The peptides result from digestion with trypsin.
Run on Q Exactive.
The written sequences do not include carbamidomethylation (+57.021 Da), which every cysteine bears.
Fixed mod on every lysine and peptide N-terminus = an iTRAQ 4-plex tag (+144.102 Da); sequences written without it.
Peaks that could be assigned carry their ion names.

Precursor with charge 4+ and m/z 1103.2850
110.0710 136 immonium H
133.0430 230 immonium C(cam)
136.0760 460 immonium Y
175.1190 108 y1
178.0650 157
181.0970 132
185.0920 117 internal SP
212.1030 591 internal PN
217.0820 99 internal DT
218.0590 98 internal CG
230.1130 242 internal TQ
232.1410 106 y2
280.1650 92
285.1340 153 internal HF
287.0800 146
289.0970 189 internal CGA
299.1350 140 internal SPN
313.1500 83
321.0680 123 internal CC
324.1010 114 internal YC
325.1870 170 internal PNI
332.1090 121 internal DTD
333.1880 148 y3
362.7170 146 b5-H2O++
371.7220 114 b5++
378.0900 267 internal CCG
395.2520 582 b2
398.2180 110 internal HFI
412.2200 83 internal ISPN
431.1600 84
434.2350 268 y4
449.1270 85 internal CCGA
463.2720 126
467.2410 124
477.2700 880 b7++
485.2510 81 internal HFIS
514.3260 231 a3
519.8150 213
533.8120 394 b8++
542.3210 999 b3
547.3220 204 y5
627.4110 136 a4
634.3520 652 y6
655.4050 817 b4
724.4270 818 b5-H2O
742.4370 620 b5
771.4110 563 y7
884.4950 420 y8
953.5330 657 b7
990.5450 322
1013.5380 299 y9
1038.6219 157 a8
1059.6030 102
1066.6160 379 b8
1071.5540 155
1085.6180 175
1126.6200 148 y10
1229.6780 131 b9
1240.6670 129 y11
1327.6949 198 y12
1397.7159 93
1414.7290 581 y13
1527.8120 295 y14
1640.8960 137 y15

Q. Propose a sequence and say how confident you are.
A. {"IHFISPNIYCCGAGTAADTDMTTQLISSNLELHSLTTGR": "99%"}

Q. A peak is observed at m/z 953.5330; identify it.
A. m/z 953.5330, ion b7, the first 7 residues (IHFISPN), charge 1+.

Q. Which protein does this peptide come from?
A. Proteasome subunit beta type-7 (Psmb7, P70195), residues 77 to 115.